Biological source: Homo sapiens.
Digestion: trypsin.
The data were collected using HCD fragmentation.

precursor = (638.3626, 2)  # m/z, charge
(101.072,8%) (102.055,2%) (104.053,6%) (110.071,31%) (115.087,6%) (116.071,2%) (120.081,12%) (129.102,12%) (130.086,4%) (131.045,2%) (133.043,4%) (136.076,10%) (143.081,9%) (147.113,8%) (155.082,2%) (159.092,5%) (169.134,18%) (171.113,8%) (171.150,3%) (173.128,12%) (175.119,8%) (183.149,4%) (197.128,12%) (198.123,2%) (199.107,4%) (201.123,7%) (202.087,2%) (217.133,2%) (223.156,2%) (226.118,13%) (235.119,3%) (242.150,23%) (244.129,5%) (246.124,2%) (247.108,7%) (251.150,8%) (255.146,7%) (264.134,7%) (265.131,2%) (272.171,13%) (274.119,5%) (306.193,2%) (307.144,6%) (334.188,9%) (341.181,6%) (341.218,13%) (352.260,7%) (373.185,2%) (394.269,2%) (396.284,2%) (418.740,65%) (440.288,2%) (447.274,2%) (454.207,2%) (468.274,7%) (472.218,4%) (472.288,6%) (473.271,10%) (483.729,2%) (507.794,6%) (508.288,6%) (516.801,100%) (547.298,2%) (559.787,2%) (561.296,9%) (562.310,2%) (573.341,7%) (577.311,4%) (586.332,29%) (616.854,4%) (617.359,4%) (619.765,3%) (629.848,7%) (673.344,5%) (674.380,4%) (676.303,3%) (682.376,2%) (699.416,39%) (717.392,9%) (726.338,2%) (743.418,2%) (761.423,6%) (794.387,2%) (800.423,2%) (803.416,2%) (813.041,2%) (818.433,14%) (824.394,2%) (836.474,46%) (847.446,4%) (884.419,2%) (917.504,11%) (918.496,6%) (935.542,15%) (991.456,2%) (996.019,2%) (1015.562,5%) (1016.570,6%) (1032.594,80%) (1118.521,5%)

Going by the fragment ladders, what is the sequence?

The precursor's neutral mass is 1274.711 Da, given m/z 638.3626 and charge 2+.

y series, reading in from the C-terminus, initial value water plus a proton (19.018):
y1 175.119: +156.101 = R
y2 272.171: +97.052 = P
y4 472.288: +200.117 = tentatively L/I + S, or T + V, order unknown
y5 586.332: +114.044 = N
y6 699.416: +113.084 = L/I
y7 836.474: +137.058 = H
y8 935.542: +99.068 = V
y9 1032.594: +97.052 = P
From the final y ion to the full peptide (MH+): 243.12 = tentatively D + K, or R + S, order unknown

The b series goes from the N-terminus, and its starting value is a proton (1.007):
b1 131.045: +130.038 = S with the terminal +43.01
b2 244.129: +113.084 = L/I
b3 341.181: +97.052 = P
b5 577.311: +236.130 = tentatively H + V, order unknown

The steps fix [+43.0058]-SLPVHLN<gap 200.117>PR, where a mass stands for residues that they leave open. L is written for L/I.

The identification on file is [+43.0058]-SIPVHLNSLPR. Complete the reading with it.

The gap of 200.117 is SL, calculated 200.116.
The peptide's calculated mass is 1274.710 Da.

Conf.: confident, 99%
Assignments: 516.801 = y9(2+) | 1032.594 = y9 | 418.740 = y7(2+) | 836.474 = y7 | 699.416 = y6 | 110.071 = imm. H | 586.332 = y5 | 169.134 = PV-CO internal | 935.542 = y8 | 272.171 = y2 | 226.118 = b2-H2O | 173.128 = SL-CO internal | 197.128 = PV internal | 334.188 = PVH internal | 175.119 = y1 | 251.150 = HL internal | 255.146 = y2-NH3 | 573.341 = y10(2+) | 201.123 = SL internal | 629.848 = parent-NH3(2+) | 468.274 = y8(2+) | 341.181 = b3 | 472.288 = y4 | 507.794 = y9-H2O(2+) | 1016.570 = y9-NH3 13C | 508.288 = y9-NH3(2+) | 244.129 = b2 | 1015.562 = y9-NH3 | 577.311 = b5 | 447.274 = IPVH internal | 131.045 = b1 | 223.156 = HL-CO internal